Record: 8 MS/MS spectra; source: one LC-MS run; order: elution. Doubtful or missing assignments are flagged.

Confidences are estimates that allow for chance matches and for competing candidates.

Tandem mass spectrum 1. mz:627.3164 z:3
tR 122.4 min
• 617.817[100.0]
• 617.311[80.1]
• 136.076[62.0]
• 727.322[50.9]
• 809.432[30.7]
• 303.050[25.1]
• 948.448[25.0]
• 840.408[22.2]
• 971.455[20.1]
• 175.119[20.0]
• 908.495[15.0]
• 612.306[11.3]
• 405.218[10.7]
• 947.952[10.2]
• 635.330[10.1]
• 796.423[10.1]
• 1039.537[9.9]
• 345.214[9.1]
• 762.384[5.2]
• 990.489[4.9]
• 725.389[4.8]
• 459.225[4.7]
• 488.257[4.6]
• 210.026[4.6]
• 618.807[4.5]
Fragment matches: y7 = 727.322; y8 = 840.408; y9 = 971.455; b8 = 809.432; b8^2 = 405.218; b9 = 908.495; b10 = 1039.537; imm Y = 136.076
ID: AGLRGPQEVMIGYSDSAK picked at isotope +1 (possible)

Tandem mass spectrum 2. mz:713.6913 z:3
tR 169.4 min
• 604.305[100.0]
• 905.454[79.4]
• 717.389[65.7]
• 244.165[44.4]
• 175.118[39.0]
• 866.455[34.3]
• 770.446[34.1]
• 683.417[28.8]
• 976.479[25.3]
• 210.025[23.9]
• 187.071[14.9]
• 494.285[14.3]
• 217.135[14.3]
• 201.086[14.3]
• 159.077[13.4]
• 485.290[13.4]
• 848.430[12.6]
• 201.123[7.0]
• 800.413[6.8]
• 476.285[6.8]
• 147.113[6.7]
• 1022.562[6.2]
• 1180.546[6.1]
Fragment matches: y1 = 175.118; y5 = 604.305; y6 = 717.389; y7 = 848.430; y8 = 905.454; y9 = 976.479; b2 = 187.071; a2 = 159.077; int. EA = 201.086; int. LS = 201.123
ID: DAGFKIVQSSEAGMLSQVDR picked at isotope +1 (likely) or DAGFKLVQSSEAGMLSQVDR picked at isotope +1 (unlikely)
These differ only by I and L, which have the same mass.

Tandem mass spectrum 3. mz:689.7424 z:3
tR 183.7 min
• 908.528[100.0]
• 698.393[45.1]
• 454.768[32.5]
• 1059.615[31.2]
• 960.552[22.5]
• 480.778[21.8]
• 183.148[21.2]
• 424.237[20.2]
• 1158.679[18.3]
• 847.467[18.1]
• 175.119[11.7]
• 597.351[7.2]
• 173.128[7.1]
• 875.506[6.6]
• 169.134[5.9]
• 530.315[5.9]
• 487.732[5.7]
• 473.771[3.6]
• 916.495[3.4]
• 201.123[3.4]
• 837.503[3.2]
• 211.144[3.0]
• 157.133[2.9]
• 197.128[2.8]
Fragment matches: y1 = 175.119; y5 = 597.351; y6 = 698.393; y8 = 908.528; y8^2 = 454.768; b2 = 211.144; b8 = 847.467; b8^2 = 424.237; b9 = 960.552; b9^2 = 480.778; b10 = 1059.615; b10^2 = 530.315; b11 = 1158.679; a2 = 183.148; int. VP-CO = 169.134; int. LS-CO = 173.128; int. VP = 197.128; int. LS = 201.123
ID: LPELSHGILVVPITTALHR picked at isotope +1 (probable)
PTMs: none
Species: Pseudomonas putida

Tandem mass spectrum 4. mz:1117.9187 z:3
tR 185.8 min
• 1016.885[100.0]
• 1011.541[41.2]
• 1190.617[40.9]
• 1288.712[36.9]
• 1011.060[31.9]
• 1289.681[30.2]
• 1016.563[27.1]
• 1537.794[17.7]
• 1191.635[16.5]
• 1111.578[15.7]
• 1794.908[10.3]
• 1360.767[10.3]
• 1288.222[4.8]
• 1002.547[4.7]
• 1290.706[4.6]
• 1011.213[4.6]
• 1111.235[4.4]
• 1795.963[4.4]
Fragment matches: y8 = 1002.547; y10 = 1190.617; y11 = 1289.681; y13 = 1537.794; y16 = 1794.908; y23^2 = 1288.222; precursor-NH3^3 = 1111.235; precursor-NH3^3 iso1 = 1111.578
ID: WDPHTHPIVTELKGTVTFVGMEENITIKR picked at isotope +3 (possible)

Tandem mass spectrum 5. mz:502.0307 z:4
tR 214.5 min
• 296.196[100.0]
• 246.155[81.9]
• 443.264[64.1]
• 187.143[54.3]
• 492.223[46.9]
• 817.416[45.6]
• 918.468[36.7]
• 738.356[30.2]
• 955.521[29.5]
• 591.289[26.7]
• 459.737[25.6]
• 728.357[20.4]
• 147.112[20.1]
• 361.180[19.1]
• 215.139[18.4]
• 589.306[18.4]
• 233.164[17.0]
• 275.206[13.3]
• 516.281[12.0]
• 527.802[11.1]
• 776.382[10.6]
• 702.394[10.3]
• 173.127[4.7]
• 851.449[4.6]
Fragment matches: y2 = 246.155; y3 = 361.180; y4 = 492.223; y5 = 591.289; y6 = 738.356; y7 = 851.449; b2 = 215.139; b9 = 955.521; b10^2 = 527.802; y9-H2O^2 = 516.281; a2 = 187.143
ID: TLQAIKDANVVIFVMDAR picked at isotope +1 (confident)
PTMs: none
Species: Pseudomonas putida

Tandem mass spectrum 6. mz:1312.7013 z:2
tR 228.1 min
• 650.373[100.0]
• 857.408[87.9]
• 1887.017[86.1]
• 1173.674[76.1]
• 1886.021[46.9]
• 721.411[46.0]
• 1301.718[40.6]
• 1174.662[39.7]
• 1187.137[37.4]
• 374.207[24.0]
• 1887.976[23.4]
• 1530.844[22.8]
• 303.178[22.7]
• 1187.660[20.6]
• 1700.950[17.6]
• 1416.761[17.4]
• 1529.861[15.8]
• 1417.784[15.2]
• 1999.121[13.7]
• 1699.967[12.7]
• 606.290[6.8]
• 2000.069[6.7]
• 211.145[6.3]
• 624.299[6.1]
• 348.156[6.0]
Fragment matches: y3 = 303.178; y6 = 650.373; y7 = 721.411; y11 = 1173.674; y12 = 1301.718; y13 = 1416.761; y14 = 1529.861; y16 = 1699.967; y18 = 1886.021; y19 = 1999.121; b3 = 348.156; b5 = 624.299; b5-H2O = 606.290; b22-H2O^2 = 1187.137; int. PI = 211.145; int. YPI = 374.207; y18 iso1 = 1887.017
ID: SYPIYIGEGLLDQPELLAPHIAGR picked at isotope +2 (probable)
PTMs: none
Species: Pseudomonas putida

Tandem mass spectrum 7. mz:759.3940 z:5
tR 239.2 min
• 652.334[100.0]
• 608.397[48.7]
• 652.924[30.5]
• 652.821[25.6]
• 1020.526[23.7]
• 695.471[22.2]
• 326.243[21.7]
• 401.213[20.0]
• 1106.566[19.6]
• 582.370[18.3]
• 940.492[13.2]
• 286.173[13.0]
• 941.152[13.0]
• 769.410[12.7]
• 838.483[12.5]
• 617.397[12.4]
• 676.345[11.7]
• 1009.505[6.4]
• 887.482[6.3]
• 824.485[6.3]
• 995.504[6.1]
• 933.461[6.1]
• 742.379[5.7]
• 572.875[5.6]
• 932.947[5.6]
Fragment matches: y3 = 401.213; y9 = 1009.505; y12^2 = 676.345; y14^2 = 769.410; y19^2 = 1020.526; y21^2 = 1106.566; b5 = 582.370; b8 = 838.483
ID: ILQQVAANVAADC[Carbamidomethyl]LIATNTSSLSVTQLAASIEHPER picked at isotope +1 (unlikely) or ILQQVAAN[Deamidated]VAADC[Carbamidomethyl]LIATNTSSLSVTQLAASIEHPER (unlikely)
The 1 Da shift has two readings: isotope or deamidation.

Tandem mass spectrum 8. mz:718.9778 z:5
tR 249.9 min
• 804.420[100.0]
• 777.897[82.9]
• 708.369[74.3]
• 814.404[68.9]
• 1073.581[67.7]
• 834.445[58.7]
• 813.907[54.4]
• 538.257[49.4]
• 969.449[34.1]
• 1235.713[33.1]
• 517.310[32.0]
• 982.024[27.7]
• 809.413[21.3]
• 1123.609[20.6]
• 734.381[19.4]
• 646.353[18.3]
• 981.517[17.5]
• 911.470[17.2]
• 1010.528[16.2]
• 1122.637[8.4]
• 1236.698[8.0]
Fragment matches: y4 = 538.257; y6 = 708.369; y7 = 809.413; y8 = 969.449; b11 = 1122.637; b12 = 1235.713; b20^2 = 1073.581
ID: IAVSAIRNPAELPWKAEAIDVVFEC[Carbamidomethyl]TGLFTDR picked at isotope +2 (possible) or IAVSAIRNPAELPWAAEKIDVVFEC[Carbamidomethyl]TGLFTDR picked at isotope +2 (unlikely)
The evidence is split between these peptides.

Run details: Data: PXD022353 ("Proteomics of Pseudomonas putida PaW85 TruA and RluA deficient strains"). Material from Pseudomonas putida KT2440 was analysed. Experimental condition: strain: PaW85 (KT2440 isogenic); material: whole cells; genotype: truA deletion; medium: M9 glucose + casamino acids; time: mid-log phase. The peptides come from proteins digested with trypsin. The instrument was LTQ Orbitrap XL.